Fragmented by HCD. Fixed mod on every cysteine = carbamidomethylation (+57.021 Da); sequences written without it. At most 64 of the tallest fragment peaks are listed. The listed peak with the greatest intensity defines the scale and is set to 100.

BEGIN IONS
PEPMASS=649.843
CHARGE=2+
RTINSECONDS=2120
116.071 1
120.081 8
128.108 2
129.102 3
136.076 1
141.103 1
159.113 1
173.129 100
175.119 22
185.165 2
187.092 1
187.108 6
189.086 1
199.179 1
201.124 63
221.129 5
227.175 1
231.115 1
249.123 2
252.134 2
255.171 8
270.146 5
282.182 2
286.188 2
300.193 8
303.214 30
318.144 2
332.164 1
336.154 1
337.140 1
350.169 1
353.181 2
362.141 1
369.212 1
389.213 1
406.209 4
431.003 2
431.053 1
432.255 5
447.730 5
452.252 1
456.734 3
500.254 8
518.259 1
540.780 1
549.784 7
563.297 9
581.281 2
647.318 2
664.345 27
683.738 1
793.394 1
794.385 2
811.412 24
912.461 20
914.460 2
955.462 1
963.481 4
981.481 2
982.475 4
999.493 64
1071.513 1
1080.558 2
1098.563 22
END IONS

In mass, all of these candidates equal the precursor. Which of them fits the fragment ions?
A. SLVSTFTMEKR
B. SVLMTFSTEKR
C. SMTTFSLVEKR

Answer: A (SLVSTFTMEKR). b and y ions matched: 15 for A, 7 for B and 3 for C.

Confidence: 99%
Peak annotations:
120.081 F immonium
159.113 internal-VS-CO
173.129 a2
175.119 y1
187.108 internal-VS
189.086 internal-ST
201.124 b2
221.129 internal-TF-CO
231.115 internal-TF-H2O
249.123 internal-TF
282.182 b3-H2O
286.188 y2-NH3
300.193 b3
303.214 y2
318.144 internal-STF-H2O
332.164 internal-TFT-H2O
336.154 internal-STF
350.169 internal-TFT
362.141 internal-TME
369.212 b4-H2O
406.209 y6^2
432.255 y3
447.730 y7-H2O^2
456.734 y7^2
500.254 y8^2
540.780 y9-H2O^2
549.784 y9^2
563.297 y4
647.318 y5-NH3
664.345 y5
794.385 y6-NH3
811.412 y6
912.461 y7
981.481 y8-H2O
982.475 y8-NH3
999.493 y8
1080.558 y9-H2O
1098.563 y9